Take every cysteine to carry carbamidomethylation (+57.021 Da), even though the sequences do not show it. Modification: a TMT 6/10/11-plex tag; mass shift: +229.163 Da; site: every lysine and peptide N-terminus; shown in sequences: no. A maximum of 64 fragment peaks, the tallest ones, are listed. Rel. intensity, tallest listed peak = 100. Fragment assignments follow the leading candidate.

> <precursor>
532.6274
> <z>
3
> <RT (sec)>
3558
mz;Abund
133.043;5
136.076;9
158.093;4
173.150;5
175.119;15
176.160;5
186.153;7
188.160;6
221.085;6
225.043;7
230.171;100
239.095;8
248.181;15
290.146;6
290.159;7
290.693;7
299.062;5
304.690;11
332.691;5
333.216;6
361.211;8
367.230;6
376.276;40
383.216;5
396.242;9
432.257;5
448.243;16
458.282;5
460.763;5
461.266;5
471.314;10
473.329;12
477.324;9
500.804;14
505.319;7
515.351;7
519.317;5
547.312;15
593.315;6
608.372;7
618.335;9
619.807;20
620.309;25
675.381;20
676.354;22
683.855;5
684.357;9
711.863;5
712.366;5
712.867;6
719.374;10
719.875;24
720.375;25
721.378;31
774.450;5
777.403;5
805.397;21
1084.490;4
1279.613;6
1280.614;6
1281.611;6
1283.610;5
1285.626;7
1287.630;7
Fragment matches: y1+ +K at 376.276, y4++ +VCR at 396.242, y5++ +E at 460.763, y8++ +SVE at 618.335, b1+ +M at 361.211, b2+ +S at 448.243, b3+ +V at 547.312, b4+ +E at 676.354, b5+ +E at 805.397, y2-NH3+ at 515.351, y3-NH3+ at 675.381, y4-NH3+ at 774.450, a1+ at 333.216, a3+ at 519.317, a5+ at 777.403, imm C(cam) at 133.043, cleaved tag at 230.171, y5++ 13C at 461.266
Best candidate: MSVEEVCRK (prob. 0.99)
PTMs: only the fixed ones; Elemental formula: C61[13C]8H120N16[15N]2O20S2; Theoretical neutral mass: 1594.8577 Da; Error: +1.7 ppm; Intensity explained: 42%; Bond coverage: 6 of 8; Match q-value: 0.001; From protein: Sodium/potassium-transporting ATPase subunit alpha-3 (Atp1a3, Q6PIC6); Precursor neutral mass: 1594.860 Da

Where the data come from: Sampled organism(s): Mus musculus. Recorded for this sample: material: spinal cord, Triton X-100 insoluble fraction; extract: 0.5% Triton X-100 insoluble fraction. Proteolysis was carried out with trypsin. Analysis was carried out on Orbitrap Fusion Lumos.